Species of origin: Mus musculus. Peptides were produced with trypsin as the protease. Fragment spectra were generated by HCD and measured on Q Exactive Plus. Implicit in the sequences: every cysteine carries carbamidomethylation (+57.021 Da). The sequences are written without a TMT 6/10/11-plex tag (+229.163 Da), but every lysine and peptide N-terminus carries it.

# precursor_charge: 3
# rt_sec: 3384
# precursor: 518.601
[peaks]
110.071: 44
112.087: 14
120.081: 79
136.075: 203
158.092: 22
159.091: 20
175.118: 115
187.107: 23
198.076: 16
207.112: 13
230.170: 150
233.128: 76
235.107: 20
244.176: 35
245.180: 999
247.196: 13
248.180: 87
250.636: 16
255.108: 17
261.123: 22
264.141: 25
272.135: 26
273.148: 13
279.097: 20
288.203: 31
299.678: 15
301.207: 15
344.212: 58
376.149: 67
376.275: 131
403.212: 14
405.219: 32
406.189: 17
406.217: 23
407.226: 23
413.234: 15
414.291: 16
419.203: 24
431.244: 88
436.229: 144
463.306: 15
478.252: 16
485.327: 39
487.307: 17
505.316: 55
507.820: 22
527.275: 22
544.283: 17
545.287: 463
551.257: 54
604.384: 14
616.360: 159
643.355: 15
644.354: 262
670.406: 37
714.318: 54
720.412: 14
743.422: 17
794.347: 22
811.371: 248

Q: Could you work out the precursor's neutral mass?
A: M = (m/z − 1.00728) × 3 = 1552.781 Da.

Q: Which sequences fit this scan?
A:
1) NSNVVPYDFNR (confidence 99%)

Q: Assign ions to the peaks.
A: y1+ at 175.118 | y3+ at 436.229 | y4+ at 551.257 | y5+ at 714.318 | y6+ at 811.371 | y6++ at 406.189 | b1+ at 344.212 | b2+ at 431.244 | b3+ at 545.287 | b4+ at 644.354 | b5+ at 743.422 | y1-NH3+ at 158.092 | y2-NH3+ at 272.135 | y3-NH3+ at 419.203 | y6-NH3+ at 794.347 | b2-H2O+ at 413.234 | b3-H2O+ at 527.275 | a4+ at 616.360 | PY-CO internal at 233.128 | PY internal at 261.123 | YD internal at 279.097 | PYD internal at 376.149 | Imm-R-NH3 at 112.087 | Imm-F at 120.081 | Imm-Y at 136.075 | whole tag at 230.170

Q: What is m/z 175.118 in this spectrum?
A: m/z 175.118 is y1+: the last residue (R), charge 1+.

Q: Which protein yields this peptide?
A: Receptor-type tyrosine-protein phosphatase C (Ptprc, P06800), residues 963 to 973 (not unique: other genes encoding it, 1).

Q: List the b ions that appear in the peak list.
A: b1, b2, b3, b4 and b5.

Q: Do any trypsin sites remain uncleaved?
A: Count: 0.